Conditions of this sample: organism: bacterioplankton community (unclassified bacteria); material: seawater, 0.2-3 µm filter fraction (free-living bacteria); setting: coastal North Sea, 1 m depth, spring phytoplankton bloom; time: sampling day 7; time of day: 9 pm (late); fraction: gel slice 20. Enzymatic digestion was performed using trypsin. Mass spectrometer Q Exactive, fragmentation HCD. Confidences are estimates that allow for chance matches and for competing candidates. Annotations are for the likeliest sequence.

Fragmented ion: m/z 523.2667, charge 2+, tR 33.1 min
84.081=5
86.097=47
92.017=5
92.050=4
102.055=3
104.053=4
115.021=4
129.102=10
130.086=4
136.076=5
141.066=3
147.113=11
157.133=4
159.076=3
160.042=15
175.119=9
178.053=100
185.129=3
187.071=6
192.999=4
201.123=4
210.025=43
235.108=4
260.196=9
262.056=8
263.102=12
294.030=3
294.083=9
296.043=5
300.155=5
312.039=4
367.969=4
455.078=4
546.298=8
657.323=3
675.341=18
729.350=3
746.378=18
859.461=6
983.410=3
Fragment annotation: 86.10 = immonium L/I; 102.06 = immonium E; 159.08 = a2; 175.12 = y1; 187.07 = b2; 300.16 = b3; 546.30 = y5; 675.34 = y6; 729.35 = y7-NH3; 746.38 = y7; 859.46 = y8
Sequence: ADLAENSAVR [almost certain]
Chemical formula: C42H72N14O17 | Monoisotopic mass: 1044.5200 Da | Precursor mass error: -1.1 ppm | Share of listed intensity explained: 30% | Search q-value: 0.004 | Measured neutral mass: 1044.519 Da | Residues the ladder does not order: A1-D2, N6-V9